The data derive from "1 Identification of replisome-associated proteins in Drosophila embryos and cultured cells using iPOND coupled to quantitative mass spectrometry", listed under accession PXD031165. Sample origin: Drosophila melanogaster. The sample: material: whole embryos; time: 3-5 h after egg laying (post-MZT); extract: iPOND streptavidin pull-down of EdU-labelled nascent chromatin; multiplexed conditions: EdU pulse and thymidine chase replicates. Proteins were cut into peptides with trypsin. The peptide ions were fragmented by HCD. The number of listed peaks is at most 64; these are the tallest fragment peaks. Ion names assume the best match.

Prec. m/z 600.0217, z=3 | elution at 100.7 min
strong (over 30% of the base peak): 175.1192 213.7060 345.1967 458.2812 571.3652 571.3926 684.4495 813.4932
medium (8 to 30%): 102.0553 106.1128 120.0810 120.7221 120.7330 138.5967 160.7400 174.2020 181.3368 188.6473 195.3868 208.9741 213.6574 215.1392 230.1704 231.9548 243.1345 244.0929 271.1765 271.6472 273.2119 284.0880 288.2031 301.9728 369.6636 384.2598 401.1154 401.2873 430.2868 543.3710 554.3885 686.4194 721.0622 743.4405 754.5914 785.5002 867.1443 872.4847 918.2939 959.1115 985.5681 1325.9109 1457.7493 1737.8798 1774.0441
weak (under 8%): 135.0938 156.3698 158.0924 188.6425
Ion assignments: 175.1192 = y1, 288.2031 = y2, 401.2873 = y3, 571.3926 = y5, 686.4194 = y6, 743.4405 = y7, 872.4847 = y8, 985.5681 = y9, 345.1967 = b1, 458.2812 = b2, 571.3652 = b3, 684.4495 = b4, 813.4932 = b5, 158.0924 = y1-NH3, 271.1765 = y2-NH3, 384.2598 = y3-NH3, 430.2868 = a2, 543.3710 = a3, 785.5002 = a5, 215.1392 = int LE-CO, 243.1345 = int LE, 244.0929 = int GDA, 102.0553 = immonium E, 230.1704 = whole tag
Top candidate: [TMT6plex]-DLILELEGDAVLLR
Match probability: 0.99
Modified residues: a TMT 6/10/11-plex tag on the N-terminus
Theoretical neutral mass: 1797.0451 Da
Explained intensity: 62%
Cleavages seen: 12 of 13
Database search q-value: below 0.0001
Species: Drosophila melanogaster
Measured neutral mass: 1797.043 Da
Stretches of unproven order: A10-V11